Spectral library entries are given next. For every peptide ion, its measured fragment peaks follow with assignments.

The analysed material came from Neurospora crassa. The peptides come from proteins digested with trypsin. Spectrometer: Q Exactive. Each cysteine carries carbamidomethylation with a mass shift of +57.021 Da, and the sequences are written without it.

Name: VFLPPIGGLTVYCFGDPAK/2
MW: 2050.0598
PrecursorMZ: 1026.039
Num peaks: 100
101.072 27
110.072 18
115.087 4
120.081 72 immonium F
126.056 11
129.103 41 y1-H2O
130.087 25 y1-NH3
133.044 5 immonium C(cam)
136.076 41 immonium Y
141.103 5 int. PA-CO
147.113 34 y1
155.082 6
158.093 4
159.092 21
167.119 4 int. PP-CO
169.097 13 int. PA
169.133 11
171.113 6 int. IG
171.150 38
172.108 5
173.129 4
175.119 20
183.113 5
183.150 37 int. LP-CO
184.074 34
185.166 6
195.113 11 int. PP
197.129 6
199.144 21
200.104 12
200.140 6 y2-H2O
201.124 12 y2-NH3
204.135 14
211.145 17 int. LP
213.088 6 int. DP
216.096 5
218.151 13 y2
219.150 67 a2
227.102 4
227.175 3
228.136 25 int. IGG
229.118 6
233.164 4 int. FL-CO
238.123 3
242.150 4
247.145 61 b2
254.150 5
261.162 6 int. FL
275.082 11
276.064 7
277.119 14
294.185 5
299.173 4
308.198 25 int. LPP
310.213 4
311.173 4
315.170 9
315.203 100 y3
324.100 6 int. YC
325.187 4 int. PIGG
327.167 6
327.205 17
329.184 4 int. GGLT
333.176 4
339.201 4
342.219 4 b3-H2O
344.197 5
348.191 4
365.219 12 int. PPIG
390.109 6
394.171 4
398.239 6
410.237 4
439.124 4
460.181 4
480.158 5 int. CFGD
487.253 6 y5
503.195 5
507.330 13
535.324 15 int. PPIGGL
634.318 7 y6
636.373 4
643.214 5
717.420 6
735.437 14
794.346 13 y7
797.900 4 y15++
798.397 7 y15++ M+1
846.431 58 y16++
957.415 16 y8
1008.489 4
1058.524 4
1117.546 4
1152.402 4
1157.516 5 y10
1221.608 5
1377.651 30
1384.639 18 y13
1432.783 4
1433.781 5
Estimated confidence: high

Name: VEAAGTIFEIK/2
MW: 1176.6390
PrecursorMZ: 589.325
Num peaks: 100
101.072 18
102.056 12 immonium E
110.072 73
112.087 5
113.071 6
115.087 8
116.071 4
120.081 100 immonium F
129.066 4
129.103 37 y1-H2O
130.065 6
130.087 10 y1-NH3
131.082 10
136.076 24
141.066 8
142.123 13
143.082 4
143.118 6
147.113 15 y1
152.107 7
157.134 9
158.093 6
159.077 14
159.092 4
169.098 9
169.134 4
170.060 14
171.114 8
175.120 49
176.105 4
183.113 9
184.073 5
185.129 8
187.145 25
195.088 10
196.145 18
197.129 8
201.124 59 a2
207.113 4
215.139 10
216.099 8
219.114 10
224.140 12
226.120 5
228.099 6
229.118 40 b2
233.165 5
234.124 5
235.107 6
240.136 5
248.161 6
254.149 6
258.146 4
260.197 12 y2
261.161 5
267.115 5
277.119 7
283.141 6
285.137 8
286.177 4
287.136 5
288.204 21
292.131 7
294.182 6
300.156 16 b3
301.154 5 int. AAGT
371.233 5 y3-H2O
389.242 5 y3
390.202 6 int. IFE
396.224 5
416.300 31
423.200 8
430.279 24
531.330 8
536.311 12 y4
543.290 4
545.306 14
618.359 22
619.374 6
632.402 6
644.836 5
648.332 5
658.391 17
672.339 6
719.407 13
729.427 28
750.417 4
785.360 4
807.468 8 y7
839.404 4
866.475 10
876.496 7
878.501 7 y8
884.451 4
933.523 9
949.543 10 y9
981.505 7
1020.556 8
1094.577 5
1151.609 14
Estimated confidence: high